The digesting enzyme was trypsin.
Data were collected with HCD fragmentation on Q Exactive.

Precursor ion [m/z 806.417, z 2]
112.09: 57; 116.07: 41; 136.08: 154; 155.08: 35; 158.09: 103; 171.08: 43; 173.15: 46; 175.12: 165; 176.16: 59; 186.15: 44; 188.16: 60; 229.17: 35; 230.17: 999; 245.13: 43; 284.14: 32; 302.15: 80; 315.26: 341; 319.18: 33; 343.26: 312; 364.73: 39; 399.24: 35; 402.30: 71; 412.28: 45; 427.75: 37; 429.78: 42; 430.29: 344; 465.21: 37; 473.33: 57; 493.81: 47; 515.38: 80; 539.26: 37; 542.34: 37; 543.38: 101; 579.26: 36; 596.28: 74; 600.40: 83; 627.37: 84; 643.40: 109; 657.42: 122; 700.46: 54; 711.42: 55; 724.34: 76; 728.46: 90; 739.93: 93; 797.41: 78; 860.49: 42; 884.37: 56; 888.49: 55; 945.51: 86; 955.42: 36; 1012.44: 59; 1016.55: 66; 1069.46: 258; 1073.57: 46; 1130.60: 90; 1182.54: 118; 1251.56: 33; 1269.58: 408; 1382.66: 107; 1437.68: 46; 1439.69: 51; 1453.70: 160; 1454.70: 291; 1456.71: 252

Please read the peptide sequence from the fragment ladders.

A neutral mass of 1610.819 Da follows from the precursor at m/z 806.417 with charge 2+.

y ladder, starting at 19.018 for water plus a proton, read from the C-terminus:
y1 175.12: +156.10 = R
y3 319.18: +144.06 = a gap that could be G + S
y5 539.26: +220.08 = a gap that could be G + Y
y6 596.28: +57.02 = G
y? 724.34: +128.06 = a gap that could be Q, or A + G
y? 884.37: +160.03 = C(+57.02)
y? 955.42: +71.05 = A
y? 1012.44: +57.02 = G
y? 1069.46: +57.02 = G
y? 1182.54: +113.08 = L/I
y? 1269.58: +87.04 = S
How far from the last y ion to MH+? 342.25 = L/I with the terminal +229.16

The b series goes from the N-terminus, and its starting value is a proton (1.007):
b1 343.26: +342.25 = L/I with the terminal +229.16
b2 430.29: +87.03 = S
b3 543.38: +113.09 = L/I
b4 600.40: +57.02 = G
b5 657.42: +57.02 = G
b6 728.46: +71.04 = A
b7 888.49: +160.03 = C(+57.02)
b8 945.51: +57.02 = G
b9 1016.55: +71.04 = A
b10 1073.57: +57.02 = G
b11 1130.60: +57.03 = G

b 1130.60 plus y 319.18 differs from the neutral mass plus two protons by 163.05 = Y

That gives [TMT6plex]-LSLGGAC[Carbamidomethyl]GAGGY[144.06 Da]R; these steps do not settle the rest. Each L may be isoleucine.

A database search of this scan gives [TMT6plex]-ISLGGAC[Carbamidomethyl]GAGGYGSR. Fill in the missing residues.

Gap 144.06 -> GS (144.053)
Total: 1610.804 Da calculated, 1610.819 Da from the precursor.

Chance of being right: 0.99
Peak assignments: R-NH3 immonium = 112.09, Y immonium = 136.08, y1-NH3 = 158.09, y1 = 175.12, whole tag = 230.17, y2-NH3 = 245.13, y3-NH3 = 302.15, a1 = 315.26, y3 = 319.18, b1 = 343.26, a2 = 402.30, b2-H2O = 412.28, b2 = 430.29, y4-NH3 = 465.21, a3 = 515.38, y5 = 539.26, b3 = 543.38, y6-NH3 = 579.26, y6 = 596.28, b4 = 600.40, b5 = 657.42, a6 = 700.46, y8 = 724.34, b6 = 728.46, parent-H2O²⁺ = 797.41, a7 = 860.49, y9 = 884.37, b7 = 888.49, b8 = 945.51, y10 = 955.42, y11 = 1012.44, b9 = 1016.55, y12 = 1069.46, b10 = 1073.57, b11 = 1130.60, y13 = 1182.54, y14-H2O = 1251.56, y14 = 1269.58